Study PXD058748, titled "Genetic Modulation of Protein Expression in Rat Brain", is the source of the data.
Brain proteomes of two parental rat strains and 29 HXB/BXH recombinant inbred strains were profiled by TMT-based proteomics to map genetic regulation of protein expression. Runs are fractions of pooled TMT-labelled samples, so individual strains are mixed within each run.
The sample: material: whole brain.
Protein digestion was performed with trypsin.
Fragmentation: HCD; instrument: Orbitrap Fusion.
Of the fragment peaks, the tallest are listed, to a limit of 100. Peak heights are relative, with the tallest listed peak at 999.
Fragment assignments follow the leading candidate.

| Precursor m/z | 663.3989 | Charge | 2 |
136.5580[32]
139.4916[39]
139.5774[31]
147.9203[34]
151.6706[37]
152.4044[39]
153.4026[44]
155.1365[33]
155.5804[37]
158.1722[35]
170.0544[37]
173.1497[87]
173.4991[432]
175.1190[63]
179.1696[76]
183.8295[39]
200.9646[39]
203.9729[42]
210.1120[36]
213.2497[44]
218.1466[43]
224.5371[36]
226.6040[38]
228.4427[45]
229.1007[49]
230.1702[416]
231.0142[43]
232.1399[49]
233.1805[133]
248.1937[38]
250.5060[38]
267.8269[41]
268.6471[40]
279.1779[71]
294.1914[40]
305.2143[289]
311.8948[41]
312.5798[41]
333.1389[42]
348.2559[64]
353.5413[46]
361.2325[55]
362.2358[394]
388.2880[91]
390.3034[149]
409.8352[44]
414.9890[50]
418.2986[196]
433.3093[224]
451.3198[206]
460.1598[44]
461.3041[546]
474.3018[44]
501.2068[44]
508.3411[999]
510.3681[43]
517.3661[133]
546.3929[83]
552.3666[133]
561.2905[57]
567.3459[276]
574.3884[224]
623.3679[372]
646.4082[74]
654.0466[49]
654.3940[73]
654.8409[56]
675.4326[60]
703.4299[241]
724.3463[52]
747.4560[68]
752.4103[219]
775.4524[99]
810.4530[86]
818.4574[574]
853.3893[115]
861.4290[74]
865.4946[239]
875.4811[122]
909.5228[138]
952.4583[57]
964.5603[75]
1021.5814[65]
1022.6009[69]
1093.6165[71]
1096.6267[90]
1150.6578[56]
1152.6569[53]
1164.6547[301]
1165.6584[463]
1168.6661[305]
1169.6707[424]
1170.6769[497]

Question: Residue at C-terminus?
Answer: That is lysine (K).

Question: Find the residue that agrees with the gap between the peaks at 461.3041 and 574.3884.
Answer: The two peaks differ by 113.0843; this matches leucine or isoleucine (L/I), residue mass 113.0841.

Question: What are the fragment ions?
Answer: whole tag 305.21, b_1 362.24, a_2 433.31, y_1 451.32, b_2 461.30, y_2 508.34, a_3 546.39, b_3 574.39, y_3 623.37, parent-H2O++ 654.39, a_4 675.43, b_4 703.43, y_4 752.41, b_5 818.46, y_5 865.49, b_6 875.48, y_6 964.56

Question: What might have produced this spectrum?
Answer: (+304.21)-GVLEDGK(+304.21) (prob. 99%)